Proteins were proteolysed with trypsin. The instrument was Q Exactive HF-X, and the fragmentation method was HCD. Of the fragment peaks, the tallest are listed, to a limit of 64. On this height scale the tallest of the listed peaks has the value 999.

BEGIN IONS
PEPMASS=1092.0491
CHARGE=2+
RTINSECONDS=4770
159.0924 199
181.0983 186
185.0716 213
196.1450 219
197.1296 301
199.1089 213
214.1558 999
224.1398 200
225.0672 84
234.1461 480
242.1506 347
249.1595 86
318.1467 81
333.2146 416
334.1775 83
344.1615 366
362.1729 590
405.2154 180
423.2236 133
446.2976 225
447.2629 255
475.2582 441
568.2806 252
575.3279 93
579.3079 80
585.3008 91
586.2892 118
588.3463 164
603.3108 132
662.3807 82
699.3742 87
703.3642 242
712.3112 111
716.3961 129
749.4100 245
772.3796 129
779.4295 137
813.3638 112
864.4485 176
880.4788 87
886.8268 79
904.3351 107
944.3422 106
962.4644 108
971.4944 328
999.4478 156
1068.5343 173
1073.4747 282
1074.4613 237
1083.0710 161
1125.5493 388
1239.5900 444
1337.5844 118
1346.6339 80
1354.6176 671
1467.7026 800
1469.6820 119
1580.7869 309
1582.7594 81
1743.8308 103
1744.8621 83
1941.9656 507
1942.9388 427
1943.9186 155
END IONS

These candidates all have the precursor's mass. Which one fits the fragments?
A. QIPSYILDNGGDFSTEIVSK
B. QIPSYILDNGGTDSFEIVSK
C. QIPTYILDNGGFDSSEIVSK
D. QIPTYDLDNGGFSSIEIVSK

C
Count of matched b and y ions: 6 for A, 6 for B, 17 for C and 9 for D.

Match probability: 99%
What each peak is: {"234.1461": "y2 +SK", "333.2146": "y3 +V", "446.2976": "y4 +I", "662.3807": "y6 +SE", "749.4100": "y7 +S", "1068.5343": "y10 +GFD", "1125.5493": "y11 +G", "1239.5900": "y12 +N", "1354.6176": "y13 +D", "1467.7026": "y14 +L", "1580.7869": "y15 +I", "1743.8308": "y16 +Y", "1941.9656": "y18 +PT", "971.4944": "y18²⁺", "242.1506": "b2 +QI", "603.3108": "b5 +PTY", "716.3961": "b6 +I", "1337.5844": "y13-NH3", "962.4644": "y18-H2O²⁺", "224.1398": "b2-H2O", "423.2236": "b4-NH3", "585.3008": "b5-H2O", "586.2892": "b5-NH3", "699.3742": "b6-NH3", "214.1558": "a2", "181.0983": "internal PT-H2O", "199.1089": "internal PT", "344.1615": "internal PTY-H2O", "362.1729": "internal PTY", "475.2582": "internal IPTY", "703.3642": "internal PTYILD"}